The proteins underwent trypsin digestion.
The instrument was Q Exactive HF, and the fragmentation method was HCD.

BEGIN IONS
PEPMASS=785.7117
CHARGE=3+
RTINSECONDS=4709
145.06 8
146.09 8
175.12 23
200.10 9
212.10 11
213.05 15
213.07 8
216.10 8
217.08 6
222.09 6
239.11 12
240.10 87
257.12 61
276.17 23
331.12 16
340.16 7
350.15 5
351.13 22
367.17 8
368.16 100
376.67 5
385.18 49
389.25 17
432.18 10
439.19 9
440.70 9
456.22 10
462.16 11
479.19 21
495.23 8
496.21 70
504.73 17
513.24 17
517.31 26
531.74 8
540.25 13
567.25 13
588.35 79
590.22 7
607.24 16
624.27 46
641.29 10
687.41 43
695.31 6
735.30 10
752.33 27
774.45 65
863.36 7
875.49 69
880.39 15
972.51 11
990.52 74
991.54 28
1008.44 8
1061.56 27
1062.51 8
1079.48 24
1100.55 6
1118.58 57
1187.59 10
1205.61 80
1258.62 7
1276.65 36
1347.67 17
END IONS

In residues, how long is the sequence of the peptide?
22 amino acid residues.

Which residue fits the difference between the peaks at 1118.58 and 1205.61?
The difference is 87.03, which corresponds to serine (S), residue mass 87.03.

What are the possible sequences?
* [Gln->pyro-Glu]-QQQQQQQQAASGADTSVAQITR	confident

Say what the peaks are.
145.06 = internal SG | 175.12 = y1 | 200.10 = internal QA | 212.10 = a2 | 216.10 = internal ASG | 217.08 = internal DT | 222.09 = b2-H2O | 240.10 = b2 | 257.12 = internal QQ | 276.17 = y2 | 331.12 = internal SGAD | 340.16 = a3 | 350.15 = b3-H2O | 351.13 = b3-NH3 | 368.16 = b3 | 385.18 = internal QQQ | 389.25 = y3 | 456.22 = internal QQQA | 479.19 = b4-NH3 | 496.21 = b4 | 513.24 = internal QQQQ | 517.31 = y4 | 588.35 = y5 | 607.24 = b5-NH3 | 624.27 = b5 | 687.41 = y6 | 735.30 = b6-NH3 | 752.33 = b6 | 774.45 = y7 | 863.36 = b7-NH3 | 875.49 = y8 | 880.39 = b7 | 972.51 = y9-H2O | 990.52 = y9 | 1008.44 = b8 | 1061.56 = y10 | 1079.48 = b9 | 1118.58 = y11 | 1187.59 = y12-H2O | 1205.61 = y12 | 1276.65 = y13 | 1347.67 = y14

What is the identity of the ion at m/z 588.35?
The peak at m/z 588.35 is y5: the last 5 residues (AQITR), charge 1+.